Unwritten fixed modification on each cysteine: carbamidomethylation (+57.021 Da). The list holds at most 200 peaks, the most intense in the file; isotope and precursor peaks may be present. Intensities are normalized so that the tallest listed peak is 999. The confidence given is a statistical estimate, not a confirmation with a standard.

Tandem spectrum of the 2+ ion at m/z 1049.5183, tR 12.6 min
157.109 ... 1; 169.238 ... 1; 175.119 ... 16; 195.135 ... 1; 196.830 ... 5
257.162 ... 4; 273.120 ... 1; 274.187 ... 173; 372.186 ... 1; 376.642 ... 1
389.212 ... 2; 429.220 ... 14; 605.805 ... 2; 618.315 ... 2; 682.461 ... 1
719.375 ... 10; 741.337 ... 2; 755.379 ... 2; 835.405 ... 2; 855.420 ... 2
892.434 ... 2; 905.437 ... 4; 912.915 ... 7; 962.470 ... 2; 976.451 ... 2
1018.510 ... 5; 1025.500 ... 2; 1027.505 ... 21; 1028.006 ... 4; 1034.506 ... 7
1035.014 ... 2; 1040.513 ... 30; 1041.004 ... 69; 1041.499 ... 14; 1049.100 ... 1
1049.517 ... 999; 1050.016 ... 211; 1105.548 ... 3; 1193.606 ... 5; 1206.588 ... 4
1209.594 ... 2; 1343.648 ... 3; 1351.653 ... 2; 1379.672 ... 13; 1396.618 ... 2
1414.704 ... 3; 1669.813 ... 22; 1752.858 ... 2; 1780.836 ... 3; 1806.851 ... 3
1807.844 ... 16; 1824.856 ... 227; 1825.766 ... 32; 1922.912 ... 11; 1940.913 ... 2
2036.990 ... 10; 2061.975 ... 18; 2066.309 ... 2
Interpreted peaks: 175.119 -> y1 +R, 274.187 -> y2 +V, 389.212 -> y3 +D, 618.315 -> y6 +TGA, 719.375 -> y7 +T, 905.437 -> y9 +GE, 1018.510 -> y10 +L, 1105.548 -> y11 +S, 1206.588 -> y12 +T, 1343.648 -> y13 +H, 1414.704 -> y14 +A, 1669.813 -> y17 +PSA, 835.405 -> y17^2+, 273.120 -> b3 +NSA, 429.220 -> b4 +R, 755.379 -> b8, 892.434 -> b9 +H, 1193.606 -> b12 +TSL, 1379.672 -> b14 +GE, 855.420 -> b18^2+, 1824.856 -> b19 +D, 912.915 -> b19^2+, 962.470 -> b20^2+ +V, 157.109 -> y1-H2O, 257.162 -> y2-NH3, 372.186 -> y3-NH3, 976.451 -> b10-NH3, 1806.851 -> b19-H2O, 1807.844 -> b19-NH3, 1040.513 -> prec-H2O^2+, 1041.004 -> prec-NH3^2+, 1049.517 -> prec^2+, 1041.499 -> prec-NH3^2+ iso1, 1050.016 -> prec^2+ iso1
First choice: NSARPSAAHTSLGETTGADVR - 99%
Calculated mass: 2097.0199 Da | Intensity explained: 93% | Backbone bonds with an ion: 13 of 20 | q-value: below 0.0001 | Protein: Calcium permease (SMACR_04124, A0A8S8ZGD2) | Precursor neutral mass: 2097.022 Da

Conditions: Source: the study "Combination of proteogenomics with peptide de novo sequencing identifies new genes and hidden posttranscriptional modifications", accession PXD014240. The sample comes from Sordaria macrospora. The sample: strain: R19027 (wild type); genotype: wild type; genome: PRJNA391581; material: mycelium; time: 7 days; medium: BMM liquid medium; method: trypsin digestion, pH 8. Digest: trypsin.